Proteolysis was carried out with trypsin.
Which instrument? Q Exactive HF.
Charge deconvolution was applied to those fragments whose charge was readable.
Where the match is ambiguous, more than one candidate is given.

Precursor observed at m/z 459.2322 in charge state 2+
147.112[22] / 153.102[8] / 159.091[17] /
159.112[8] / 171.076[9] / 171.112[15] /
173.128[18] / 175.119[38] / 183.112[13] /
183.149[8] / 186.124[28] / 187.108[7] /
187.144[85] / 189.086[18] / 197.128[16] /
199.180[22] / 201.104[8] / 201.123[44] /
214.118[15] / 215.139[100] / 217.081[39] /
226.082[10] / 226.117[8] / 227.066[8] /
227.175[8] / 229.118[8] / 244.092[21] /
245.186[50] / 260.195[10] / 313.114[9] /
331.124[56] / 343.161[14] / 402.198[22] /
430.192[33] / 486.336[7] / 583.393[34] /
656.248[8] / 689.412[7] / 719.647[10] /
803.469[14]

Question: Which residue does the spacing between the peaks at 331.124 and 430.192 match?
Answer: The gap is 99.068, which matches valine (V), residue mass 99.068.

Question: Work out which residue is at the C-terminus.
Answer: That is leucine or isoleucine (L/I).

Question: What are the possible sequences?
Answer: SENVQDLL
Match confidence: probable

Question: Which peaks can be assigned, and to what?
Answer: 189.086: a2, 217.081: b2, 227.175: y2-H2O, 245.186: y2, 313.114: b3-H2O, 331.124: b3, 343.161: int ENV, 402.198: a4, 430.192: b4, 656.248: b6-NH3

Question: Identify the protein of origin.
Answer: Heat shock-related 70 kDa protein 2 (HSPA2, P54652), residues 388 to 395 (not unique: other genes encoding it, 2).

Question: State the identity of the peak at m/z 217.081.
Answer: The m/z 217.081 peak is b2, meaning the first 2 residues (SE), charge 1+.

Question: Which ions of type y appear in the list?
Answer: y2.